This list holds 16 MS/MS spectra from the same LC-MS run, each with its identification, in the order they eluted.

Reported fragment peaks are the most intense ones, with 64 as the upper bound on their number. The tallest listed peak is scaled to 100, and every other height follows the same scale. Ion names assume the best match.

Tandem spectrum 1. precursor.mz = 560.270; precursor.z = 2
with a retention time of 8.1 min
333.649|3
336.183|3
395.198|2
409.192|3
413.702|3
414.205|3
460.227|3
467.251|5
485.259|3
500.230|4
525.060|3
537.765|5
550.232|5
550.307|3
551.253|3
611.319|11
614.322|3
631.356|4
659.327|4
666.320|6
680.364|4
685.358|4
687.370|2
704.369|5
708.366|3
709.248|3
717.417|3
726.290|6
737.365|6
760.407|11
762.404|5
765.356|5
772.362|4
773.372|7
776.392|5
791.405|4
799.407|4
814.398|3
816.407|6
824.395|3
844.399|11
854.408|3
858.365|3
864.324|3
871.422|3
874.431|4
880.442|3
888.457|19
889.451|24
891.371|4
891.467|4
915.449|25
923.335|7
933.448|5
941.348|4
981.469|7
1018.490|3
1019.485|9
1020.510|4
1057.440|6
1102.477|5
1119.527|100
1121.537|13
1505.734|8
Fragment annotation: b7-H2O 2+ 413.702, b7-NH3 2+ 414.205, y5 631.356, y6 760.407, b6 773.372, a7 816.407, b7 844.399, y7-H2O 871.422, y7 889.451, b8 915.449, y8 1018.490, precursor 1119.527
Likeliest peptide: TEEERKAAW
P(correct): 99%
Elemental formula: C48H74N14O17
Monoisotopic mass: 1118.5356 Da
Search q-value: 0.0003
From protein: Transcriptional regulator ATRX (ATRX, P46100)
Position in protein: 2267-2275
Taxon: Homo sapiens

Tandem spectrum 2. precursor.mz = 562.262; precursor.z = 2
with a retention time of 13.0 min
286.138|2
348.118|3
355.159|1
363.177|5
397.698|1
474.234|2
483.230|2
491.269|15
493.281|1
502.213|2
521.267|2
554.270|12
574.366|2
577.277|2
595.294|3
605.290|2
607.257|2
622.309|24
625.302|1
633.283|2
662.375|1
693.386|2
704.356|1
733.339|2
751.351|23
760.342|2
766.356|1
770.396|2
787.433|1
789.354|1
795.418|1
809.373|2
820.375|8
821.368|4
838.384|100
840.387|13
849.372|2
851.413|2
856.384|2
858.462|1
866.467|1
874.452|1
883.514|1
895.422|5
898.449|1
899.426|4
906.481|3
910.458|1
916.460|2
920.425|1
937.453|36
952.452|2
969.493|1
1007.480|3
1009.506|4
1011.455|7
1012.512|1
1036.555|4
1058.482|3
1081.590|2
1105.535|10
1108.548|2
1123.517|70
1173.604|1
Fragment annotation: b3 286.138, int(SEM) 348.118, b4-H2O 355.159, y3 363.177, y4 491.269, b5 502.213, y5-NH3 605.290, y5 622.309, y6-H2O 733.339, y6 751.351, y7-H2O 820.375, y7-NH3 821.368, y7 838.384, y8-NH3 920.425, y8 937.453, precursor 1123.517
Likeliest peptide: DAVSEMKMGR
P(correct): 99%
Elemental formula: C44H78N14O16S2
Monoisotopic mass: 1122.5162 Da
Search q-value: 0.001

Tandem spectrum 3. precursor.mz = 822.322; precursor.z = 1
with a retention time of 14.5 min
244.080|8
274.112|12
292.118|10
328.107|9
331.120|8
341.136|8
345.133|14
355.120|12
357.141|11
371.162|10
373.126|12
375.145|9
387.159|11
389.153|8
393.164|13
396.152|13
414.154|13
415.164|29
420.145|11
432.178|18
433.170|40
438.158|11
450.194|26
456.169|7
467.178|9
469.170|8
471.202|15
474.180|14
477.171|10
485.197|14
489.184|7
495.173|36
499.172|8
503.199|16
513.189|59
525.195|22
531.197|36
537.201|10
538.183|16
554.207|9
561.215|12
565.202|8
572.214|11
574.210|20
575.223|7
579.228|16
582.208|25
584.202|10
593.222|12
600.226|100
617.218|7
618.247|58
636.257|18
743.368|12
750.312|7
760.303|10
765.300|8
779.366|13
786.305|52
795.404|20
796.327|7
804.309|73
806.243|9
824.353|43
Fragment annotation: b3 244.080, y2-H2O 274.112, y2 292.118, a4 345.133, b4-H2O 355.120, b4 373.126, int(EGTS) 375.145, y3 393.164, y4-H2O 432.178, y4 450.194, a6 503.199, b6-H2O 513.189, b6 531.197, y5-H2O 561.215, y5 579.228, b7-H2O 600.226, b7 618.247, y6 636.257, y7 765.300, precursor-H2O 804.309
Likeliest peptide: GEGEGTSW
P(correct): 99%
Elemental formula: C34H47N9O15
Monoisotopic mass: 821.3192 Da
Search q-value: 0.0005
From protein: PHD finger protein 1 (PHF1, O43189)
Position in protein: 127-134
Taxon: Homo sapiens

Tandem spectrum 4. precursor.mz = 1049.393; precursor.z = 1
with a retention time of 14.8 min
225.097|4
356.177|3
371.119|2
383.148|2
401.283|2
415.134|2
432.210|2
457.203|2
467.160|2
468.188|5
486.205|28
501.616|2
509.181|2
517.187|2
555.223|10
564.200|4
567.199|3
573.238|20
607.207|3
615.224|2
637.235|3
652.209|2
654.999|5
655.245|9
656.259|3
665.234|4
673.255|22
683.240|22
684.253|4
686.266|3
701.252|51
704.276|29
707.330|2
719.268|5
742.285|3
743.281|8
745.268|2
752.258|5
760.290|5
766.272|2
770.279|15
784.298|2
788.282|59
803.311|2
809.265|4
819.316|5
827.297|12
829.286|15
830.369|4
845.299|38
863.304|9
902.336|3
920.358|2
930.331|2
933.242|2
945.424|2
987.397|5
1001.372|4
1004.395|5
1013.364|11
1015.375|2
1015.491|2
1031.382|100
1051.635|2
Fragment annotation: int(SH) 225.097, y4-H2O 468.188, y4 486.205, y5-H2O 555.223, b5 564.200, y5 573.238, a6 673.255, b6-H2O 683.240, b6-H2O 13C 684.253, y6-H2O 686.266, b6 701.252, y6 704.276, a7 760.290, b7-H2O 770.279, b7 788.282, y7 819.316, b8-H2O 827.297, b8 845.299, y8-H2O 902.336, y8 920.358, precursor-H2O 1031.382
Likeliest peptide: ETDMSHSGW
P(correct): 99%
Elemental formula: C43H60N12O17S
Monoisotopic mass: 1048.3920 Da
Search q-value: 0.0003
From protein: Homeodomain-interacting protein kinase 3 (HIPK3, Q9H422)
Position in protein: 436-444
Taxon: Homo sapiens

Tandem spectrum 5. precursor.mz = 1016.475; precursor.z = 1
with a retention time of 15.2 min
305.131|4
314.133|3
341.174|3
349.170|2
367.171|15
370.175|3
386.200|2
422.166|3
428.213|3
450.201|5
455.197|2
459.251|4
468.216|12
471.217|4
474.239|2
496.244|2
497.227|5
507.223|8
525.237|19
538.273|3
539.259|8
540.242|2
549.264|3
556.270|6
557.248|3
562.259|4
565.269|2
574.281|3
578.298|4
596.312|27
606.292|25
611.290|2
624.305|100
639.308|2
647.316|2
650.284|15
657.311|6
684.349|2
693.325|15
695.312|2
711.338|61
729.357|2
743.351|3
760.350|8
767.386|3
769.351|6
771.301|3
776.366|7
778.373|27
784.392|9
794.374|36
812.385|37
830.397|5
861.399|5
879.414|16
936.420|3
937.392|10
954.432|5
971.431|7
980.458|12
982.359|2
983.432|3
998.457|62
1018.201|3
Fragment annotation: b3 367.171, int(QTGV) 386.200, b4-H2O 450.201, b4 468.216, y4-H2O 474.239, b5-H2O 507.223, b5 525.237, y5 549.264, a6 596.312, b6-H2O 606.292, b6 624.305, b7-H2O 693.325, b7 711.338, y7-H2O 760.350, y7 778.373, a8 784.392, b8-H2O 794.374, b8 812.385, y8-H2O 861.399, y8 879.414, precursor-H2O 998.457
Likeliest peptide: HTQTGVSTW
P(correct): 99%
Elemental formula: C44H65N13O15
Monoisotopic mass: 1015.4723 Da
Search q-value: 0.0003

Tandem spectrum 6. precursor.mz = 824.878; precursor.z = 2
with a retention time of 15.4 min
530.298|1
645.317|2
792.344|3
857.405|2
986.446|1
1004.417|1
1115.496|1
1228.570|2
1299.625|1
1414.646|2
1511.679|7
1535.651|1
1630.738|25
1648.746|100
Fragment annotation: y4 530.298, y5 645.317, b7 792.344, y7 857.405, y8 986.446, b9 1004.417, y9 1115.496, y10 1228.570, y11 1299.625, y12 1414.646, y13 1511.679, precursor 1648.746
Likeliest peptide: HPDALEEPDDQNRI
P(correct): 99%
Elemental formula: C68H105N21O27
Monoisotopic mass: 1647.7489 Da
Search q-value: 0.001
From protein: Low affinity immunoglobulin gamma Fc region receptor II-b (FCGR2B, P31994)
Position in protein: 297-310
Taxon: Homo sapiens

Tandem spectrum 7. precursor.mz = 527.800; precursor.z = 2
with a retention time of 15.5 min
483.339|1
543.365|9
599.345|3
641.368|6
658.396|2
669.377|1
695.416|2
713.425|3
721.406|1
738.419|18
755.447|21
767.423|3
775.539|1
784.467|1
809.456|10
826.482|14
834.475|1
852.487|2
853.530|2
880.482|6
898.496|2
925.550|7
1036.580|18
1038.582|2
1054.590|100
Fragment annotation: y4 543.365, y5-NH3 641.368, y5 658.396, y6-NH3 738.419, y6 755.447, y7-NH3 809.456, y7 826.482, a8 852.487, b8 880.482, y8 925.550, precursor 1054.590
Likeliest peptide: EVAPDVRLR
P(correct): 99%
Elemental formula: C45H79N15O14
Monoisotopic mass: 1053.5931 Da
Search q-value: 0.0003
From protein: Talin-1 (TLN1, Q9Y490)
Position in protein: 2227-2235
Taxon: Homo sapiens

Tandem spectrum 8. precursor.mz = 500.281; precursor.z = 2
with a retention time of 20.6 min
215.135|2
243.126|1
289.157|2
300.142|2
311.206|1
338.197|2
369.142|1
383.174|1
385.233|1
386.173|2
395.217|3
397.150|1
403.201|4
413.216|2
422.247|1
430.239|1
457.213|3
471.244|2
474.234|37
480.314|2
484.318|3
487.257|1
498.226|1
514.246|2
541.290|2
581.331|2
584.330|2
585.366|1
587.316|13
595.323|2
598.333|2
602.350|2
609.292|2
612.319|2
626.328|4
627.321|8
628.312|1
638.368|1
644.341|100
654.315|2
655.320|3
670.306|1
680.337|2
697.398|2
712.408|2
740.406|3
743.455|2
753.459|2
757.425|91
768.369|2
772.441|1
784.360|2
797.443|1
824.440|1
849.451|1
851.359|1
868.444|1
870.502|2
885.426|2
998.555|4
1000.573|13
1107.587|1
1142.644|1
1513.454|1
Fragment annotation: a2 215.135, b2 243.126, y2 289.157, b3-H2O 338.197, y3-NH3 386.173, b4-H2O 395.217, y3 403.201, y4-NH3 457.213, y4 474.234, y5 587.316, y6-NH3 627.321, y6 644.341, y7-NH3 740.406, y7 757.425, y8 870.502
Likeliest peptide: EILGIANNR
P(correct): 99%
Elemental formula: C42H74N14O14
Monoisotopic mass: 998.5509 Da
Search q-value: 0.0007
From protein: Fermitin family homolog 3 (FERMT3, Q86UX7)
Position in protein: 569-577
Taxon: Homo sapiens

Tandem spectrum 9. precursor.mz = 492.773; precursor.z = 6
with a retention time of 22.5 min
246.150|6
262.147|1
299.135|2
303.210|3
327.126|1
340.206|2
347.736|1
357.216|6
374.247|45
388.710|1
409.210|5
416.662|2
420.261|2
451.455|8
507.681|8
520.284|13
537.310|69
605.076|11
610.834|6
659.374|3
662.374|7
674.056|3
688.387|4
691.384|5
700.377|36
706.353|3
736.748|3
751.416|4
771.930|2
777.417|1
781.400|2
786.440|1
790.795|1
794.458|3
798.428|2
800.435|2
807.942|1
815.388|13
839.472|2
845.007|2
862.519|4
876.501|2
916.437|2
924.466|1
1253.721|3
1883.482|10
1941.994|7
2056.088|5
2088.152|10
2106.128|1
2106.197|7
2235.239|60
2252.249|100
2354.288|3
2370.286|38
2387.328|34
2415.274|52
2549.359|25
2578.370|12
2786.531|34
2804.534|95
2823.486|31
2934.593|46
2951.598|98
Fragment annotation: int(YY-CO) 299.135, y2 303.210, int(YY) 327.126, y3-NH3 357.216, y3 374.247, y4-NH3 520.284, y4 537.310, y5 700.377, b5-NH3 706.353, b17 3+ 751.416, y18 3+ 786.440, y6 815.388, y7 916.437, b9 1253.721, b17-NH3 2235.239, b17 2252.249, a18 2387.328, b18 2415.274, b19 2578.370, y21-H2O 2786.531, y21 2804.534, precursor 2951.598
Likeliest peptide: FKRYQVKFRRRREGKTDYYARK
P(correct): 90%
Elemental formula: C133H211N45O32
Monoisotopic mass: 2950.6267 Da
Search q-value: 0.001
From protein: Large ribosomal subunit protein uL18 (RPL5, P46777)
Position in protein: 13-34
Taxon: Homo sapiens

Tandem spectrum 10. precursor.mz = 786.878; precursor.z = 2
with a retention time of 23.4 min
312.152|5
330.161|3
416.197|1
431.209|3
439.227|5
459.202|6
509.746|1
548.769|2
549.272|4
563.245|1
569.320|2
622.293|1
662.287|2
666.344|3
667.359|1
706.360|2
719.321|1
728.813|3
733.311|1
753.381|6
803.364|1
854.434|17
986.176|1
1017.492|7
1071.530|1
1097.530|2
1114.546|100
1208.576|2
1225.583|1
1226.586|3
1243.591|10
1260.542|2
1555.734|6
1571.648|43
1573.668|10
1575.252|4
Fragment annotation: b3-H2O 312.152, b3 330.161, a4 431.209, y3 439.227, b4 459.202, y9-H2O 2+ 548.769, y9-NH3 2+ 549.272, int(PYTSN) 563.245, y10 2+ 622.293, y5 666.344, y5 13C 667.359, b6 719.321, y6 753.381, y7 854.434, y8 1017.492, y9-NH3 1097.530, y9 1114.546, y10-H2O 1225.583, y10-NH3 1226.586, y10 1243.591
Likeliest peptide: ESIEPYTSNIYTR
P(correct): 99%
Elemental formula: C69H105N17O25
Monoisotopic mass: 1571.7468 Da
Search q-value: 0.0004
From protein: Ribonucleoside-diphosphate reductase large subunit (RRM1, P23921)
Position in protein: 615-627
Taxon: Homo sapiens

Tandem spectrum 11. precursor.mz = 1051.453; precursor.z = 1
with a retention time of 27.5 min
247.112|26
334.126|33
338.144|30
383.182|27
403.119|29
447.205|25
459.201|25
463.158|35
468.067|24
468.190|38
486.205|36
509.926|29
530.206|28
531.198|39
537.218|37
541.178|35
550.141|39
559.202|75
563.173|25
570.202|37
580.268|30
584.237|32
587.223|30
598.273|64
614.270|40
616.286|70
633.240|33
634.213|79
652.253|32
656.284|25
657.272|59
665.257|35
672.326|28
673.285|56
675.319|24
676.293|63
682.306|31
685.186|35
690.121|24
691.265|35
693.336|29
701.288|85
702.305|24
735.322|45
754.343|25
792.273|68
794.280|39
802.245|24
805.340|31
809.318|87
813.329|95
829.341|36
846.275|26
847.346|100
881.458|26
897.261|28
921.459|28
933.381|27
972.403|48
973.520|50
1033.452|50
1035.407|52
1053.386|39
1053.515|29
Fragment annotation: y4 537.218, b7-H2O 598.273, b7 616.286, y6-H2O 633.240, y6-NH3 634.213, b8-H2O 701.288, y8-NH3 792.273, y8 809.318, b9-H2O 829.341, b9 847.346, precursor-H2O 1033.452
Likeliest peptide: EIGTGGTCQW
P(correct): 90%
Elemental formula: C44H66N12O16S
Monoisotopic mass: 1050.4440 Da
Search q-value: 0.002
From protein: Protein transport protein Sec23A (SEC23A, Q15436)
Position in protein: 437-446
Taxon: Homo sapiens

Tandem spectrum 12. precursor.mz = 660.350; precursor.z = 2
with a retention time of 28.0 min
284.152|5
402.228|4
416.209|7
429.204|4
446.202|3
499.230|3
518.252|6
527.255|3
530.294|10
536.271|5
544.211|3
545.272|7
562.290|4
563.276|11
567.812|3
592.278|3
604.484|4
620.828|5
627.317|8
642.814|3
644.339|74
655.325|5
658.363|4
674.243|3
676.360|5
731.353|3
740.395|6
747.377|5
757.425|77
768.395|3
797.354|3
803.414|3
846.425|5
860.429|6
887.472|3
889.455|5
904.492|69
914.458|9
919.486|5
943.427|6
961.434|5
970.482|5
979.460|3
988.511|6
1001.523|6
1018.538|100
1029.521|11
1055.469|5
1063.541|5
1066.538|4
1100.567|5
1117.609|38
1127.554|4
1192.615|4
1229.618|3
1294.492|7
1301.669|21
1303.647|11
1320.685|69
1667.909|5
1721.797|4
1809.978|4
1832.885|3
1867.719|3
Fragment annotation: b4 416.209, y4 530.294, b5-H2O 545.272, b5 563.276, y5-NH3 627.317, y5 644.339, b6 676.360, y6-NH3 740.395, y6 757.425, y7-NH3 887.472, y7 904.492, y8 1018.538, y9-NH3 1100.567, y9 1117.609
Likeliest peptide: TTVNFINQNLR
P(correct): 99%
Elemental formula: C57H94N18O18
Monoisotopic mass: 1318.6993 Da
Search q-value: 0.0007
From protein: BH3-interacting domain death agonist (BID, P55957)
Position in protein: 173-183
Taxon: Homo sapiens

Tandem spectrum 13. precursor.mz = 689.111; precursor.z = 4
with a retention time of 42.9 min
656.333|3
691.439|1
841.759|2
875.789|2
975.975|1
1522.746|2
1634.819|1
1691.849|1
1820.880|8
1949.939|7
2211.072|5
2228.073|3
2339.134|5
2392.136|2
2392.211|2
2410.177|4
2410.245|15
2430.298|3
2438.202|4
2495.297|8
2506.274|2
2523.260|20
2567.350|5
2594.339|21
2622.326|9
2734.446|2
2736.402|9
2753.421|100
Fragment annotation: b22 3+ 841.759, b14 1634.819, b15 1691.849, b16 1820.880, b17 1949.939, b20 2339.134, b21 2410.177, y21 2430.298, b22 2523.260, y22 2567.350, a23 2594.339, b23 2622.326, precursor 2753.421
Likeliest peptide: DAHKSEVAHRFKDLGEENFKALVL
P(correct): 90%
Elemental formula: C123H193N35O37
Monoisotopic mass: 2752.4297 Da
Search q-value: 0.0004
From protein: Albumin (ALB, P02768)
Position in protein: 25-48
Taxon: Homo sapiens

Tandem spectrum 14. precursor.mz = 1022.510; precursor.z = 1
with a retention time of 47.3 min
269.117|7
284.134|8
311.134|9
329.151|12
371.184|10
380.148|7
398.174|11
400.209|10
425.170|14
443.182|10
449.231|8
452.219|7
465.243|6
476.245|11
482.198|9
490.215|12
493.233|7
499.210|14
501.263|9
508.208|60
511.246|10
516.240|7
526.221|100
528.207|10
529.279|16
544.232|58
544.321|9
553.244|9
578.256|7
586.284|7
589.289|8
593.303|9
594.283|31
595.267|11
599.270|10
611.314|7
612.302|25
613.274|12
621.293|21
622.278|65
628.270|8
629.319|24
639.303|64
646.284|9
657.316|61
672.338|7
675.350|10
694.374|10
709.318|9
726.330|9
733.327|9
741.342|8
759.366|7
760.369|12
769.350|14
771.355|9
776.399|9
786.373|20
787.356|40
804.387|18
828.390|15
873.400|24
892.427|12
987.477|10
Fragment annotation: b4-H2O 425.170, b4 443.182, int(TIFS) 449.231, int(NTIF) 476.245, a5 516.240, b5-H2O 526.221, b5 544.232, a6 629.319, b6-H2O 639.303, b6 657.316, y6 694.374, a7 776.399, b7-H2O 786.373, b7-NH3 787.356, b7 804.387, b8-H2O 873.400
Likeliest peptide: EQANTIFSL
P(correct): 99%
Elemental formula: C45H71N11O16
Monoisotopic mass: 1021.5080 Da
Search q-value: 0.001
From protein: Caspase recruitment domain-containing protein 9 (CARD9, Q9H257)
Position in protein: 296-304
Taxon: Homo sapiens

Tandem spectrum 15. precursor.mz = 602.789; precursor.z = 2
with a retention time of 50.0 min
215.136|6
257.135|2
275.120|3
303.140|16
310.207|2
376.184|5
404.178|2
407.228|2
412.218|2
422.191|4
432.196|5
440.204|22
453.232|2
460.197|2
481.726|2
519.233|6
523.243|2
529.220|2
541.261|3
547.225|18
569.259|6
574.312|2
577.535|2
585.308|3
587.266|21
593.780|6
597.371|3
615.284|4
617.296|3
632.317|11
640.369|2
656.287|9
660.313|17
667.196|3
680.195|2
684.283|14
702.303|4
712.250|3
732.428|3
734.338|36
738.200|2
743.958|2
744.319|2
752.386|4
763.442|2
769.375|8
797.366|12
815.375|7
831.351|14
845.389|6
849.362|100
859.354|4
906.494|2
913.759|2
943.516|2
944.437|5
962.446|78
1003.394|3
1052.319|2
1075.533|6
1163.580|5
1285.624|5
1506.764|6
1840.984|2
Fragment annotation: a2 215.136, int(HH) 275.120, y2 303.140, int(IDF) 376.184, y3-H2O 422.191, int(FFH) 432.196, y3 440.204, b4-H2O 453.232, y7 2+ 481.726, int(DFFH) 547.225, y4-H2O 569.259, y4 587.266, precursor-H2O 2+ 593.780, y5 734.338, y6-H2O 831.351, y6 849.362, y7-H2O 944.437, y7 962.446, y8 1075.533
Likeliest peptide: EIIDFFHHF
P(correct): 99%
Elemental formula: C60H77N13O14
Monoisotopic mass: 1203.5713 Da
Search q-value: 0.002
From protein: Autophagy-related protein 9B (ATG9B, Q674R7)
Position in protein: 651-659
Taxon: Homo sapiens

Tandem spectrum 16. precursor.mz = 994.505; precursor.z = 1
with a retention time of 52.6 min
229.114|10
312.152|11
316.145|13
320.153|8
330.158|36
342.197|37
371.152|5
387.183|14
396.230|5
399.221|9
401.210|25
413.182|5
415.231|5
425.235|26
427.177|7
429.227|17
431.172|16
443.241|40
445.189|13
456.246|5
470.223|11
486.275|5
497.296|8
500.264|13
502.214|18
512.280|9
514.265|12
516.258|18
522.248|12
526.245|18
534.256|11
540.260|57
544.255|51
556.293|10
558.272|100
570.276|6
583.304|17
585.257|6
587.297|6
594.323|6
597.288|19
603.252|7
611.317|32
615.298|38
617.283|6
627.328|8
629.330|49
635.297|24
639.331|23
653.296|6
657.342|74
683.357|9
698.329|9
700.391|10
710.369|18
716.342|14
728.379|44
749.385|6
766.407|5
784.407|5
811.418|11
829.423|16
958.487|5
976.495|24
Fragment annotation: b2 229.114, int(ITD-H2O) 312.152, int(TDV) 316.145, y3-H2O 320.153, int(ITD) 330.158, b3 342.197, int(TDVA) 387.183, b4-H2O 425.235, int(ITDV) 429.227, b4 443.241, y5-H2O 534.256, b5-H2O 540.260, b5 558.272, y6-H2O 635.297, b6-H2O 639.331, y6 653.296, b6 657.342, a7 700.391, b7-H2O 710.369, b7 728.379, y7 766.407, b8-H2O 811.418, b8 829.423, precursor-H2O 976.495
Likeliest peptide: DIITDVATF
P(correct): 99%
Elemental formula: C45H71N9O16
Monoisotopic mass: 993.5019 Da
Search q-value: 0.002
From protein: Phosphoinositide 3-kinase regulatory subunit 4 (PIK3R4, Q99570)
Position in protein: 1330-1338
Taxon: Homo sapiens

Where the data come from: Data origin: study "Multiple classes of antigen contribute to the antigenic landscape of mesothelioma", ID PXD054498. Sampled organism(s): Homo sapiens. Conditions of this sample: material: pleural effusion cells; clinical group: epithelioid malignant pleural mesothelioma; extract: HLA class I peptides (W6/32 immunoprecipitation). There was no protease digestion in this experiment. What were the spectra measured on? Bruker Daltonics timsTOF series.